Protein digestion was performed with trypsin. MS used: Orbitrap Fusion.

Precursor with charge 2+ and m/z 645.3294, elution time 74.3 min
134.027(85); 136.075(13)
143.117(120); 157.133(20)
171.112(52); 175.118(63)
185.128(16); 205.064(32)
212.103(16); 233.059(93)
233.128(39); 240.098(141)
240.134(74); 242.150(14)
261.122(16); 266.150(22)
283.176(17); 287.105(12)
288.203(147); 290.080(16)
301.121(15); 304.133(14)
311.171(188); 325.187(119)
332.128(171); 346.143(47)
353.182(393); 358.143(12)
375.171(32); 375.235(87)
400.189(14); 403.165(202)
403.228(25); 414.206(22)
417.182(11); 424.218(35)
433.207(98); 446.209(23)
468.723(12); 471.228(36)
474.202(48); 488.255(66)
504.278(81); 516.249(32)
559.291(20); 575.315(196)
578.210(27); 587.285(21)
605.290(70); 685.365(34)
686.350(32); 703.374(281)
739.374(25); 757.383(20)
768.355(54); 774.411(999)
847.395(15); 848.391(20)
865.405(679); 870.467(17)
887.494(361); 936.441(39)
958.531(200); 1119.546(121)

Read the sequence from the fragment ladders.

At charge 2+, a precursor m/z of 645.3294 gives a neutral mass of 1288.644 Da.

Take water plus a proton (19.018) as the start and read the y series from the C-terminus:
y1 175.118: +156.100 = R
y2 288.203: +113.085 = L/I
y3 375.235: +87.032 = S
y4 504.278: +129.043 = E
y5 575.315: +71.037 = A
y6 703.374: +128.059 = Q
y7 774.411: +71.037 = A
y8 887.494: +113.083 = L/I
y9 958.531: +71.037 = A
y10 1119.546: +161.015 = C(+58.01)
Step from the last y ion to MH+: 170.11 = a gap that could be A + V, or G + L/I

Here is the b series, read from the N-terminus and starting from a proton (1.007):
b2 171.112: +170.105 = a gap that could be A + V, or G + L/I
b3 332.128: +161.016 = C(+58.01)
b4 403.165: +71.037 = A
b5 516.249: +113.084 = L/I
b6 587.285: +71.036 = A

Putting the steps together: <gap 170.105>C(+58.01)ALAQAESLR. This is not a full sequence. Mass does not tell L from I, so L stands for either.

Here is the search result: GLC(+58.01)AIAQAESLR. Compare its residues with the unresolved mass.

170.105: GL, 170.106 by calculation
The peptide's calculated mass is 1288.645 Da.

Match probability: 99%
Marked peaks:
143.12  a2
157.13  int. AI-CO
171.11  b2
175.12  y1
185.13  int. AI
205.06  int. C(+58.01)A-CO
233.06  int. C(+58.01)A
288.20  y2
304.13  a3
332.13  b3
346.14  int. LC(+58.01)A
375.17  a4
375.24  y3
403.17  b4
417.18  int. C(+58.01)AIA
488.26  a5
504.28  y4
516.25  b5
559.29  a6
575.32  y5
587.29  b6
685.37  y6-H2O
686.35  y6-NH3
703.37  y6
757.38  y7-NH3
774.41  y7
870.47  y8-NH3
887.49  y8
958.53  y9
1119.55  y10